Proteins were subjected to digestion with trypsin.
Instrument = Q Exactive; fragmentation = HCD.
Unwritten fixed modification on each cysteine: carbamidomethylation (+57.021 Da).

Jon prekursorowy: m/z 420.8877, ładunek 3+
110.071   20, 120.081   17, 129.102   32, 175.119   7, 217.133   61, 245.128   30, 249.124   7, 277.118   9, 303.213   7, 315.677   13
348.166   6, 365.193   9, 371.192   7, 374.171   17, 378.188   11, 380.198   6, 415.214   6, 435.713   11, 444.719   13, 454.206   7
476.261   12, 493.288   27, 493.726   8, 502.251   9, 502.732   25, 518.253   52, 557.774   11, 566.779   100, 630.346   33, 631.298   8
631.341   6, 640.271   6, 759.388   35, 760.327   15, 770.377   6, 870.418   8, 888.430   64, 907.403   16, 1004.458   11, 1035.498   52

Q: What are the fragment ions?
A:
303.21 → y2 +RK
493.29 → y3 +W(kyn)
630.35 → y4 +H
315.68 → y4++
759.39 → y5 +E
380.20 → y5++
888.43 → y6 +E
444.72 → y6++
1035.50 → y7 +F
518.25 → y7++
566.78 → y8++ +P
378.19 → y8+++
557.77 → b8++
129.10 → y1-H2O
476.26 → y3-NH3
371.19 → y5-H2O++
870.42 → y6-H2O
435.71 → y6-H2O++
415.21 → precursor-NH3+++
217.13 → internal PF-CO
245.13 → internal PF
249.12 → internal FE-CO
277.12 → internal FE
374.17 → internal PFE
640.27 → internal PFEEH
110.07 → imm(H)
120.08 → imm(F)

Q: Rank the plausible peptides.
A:
1) KPFEEHW(kyn)RK - very likely, 90%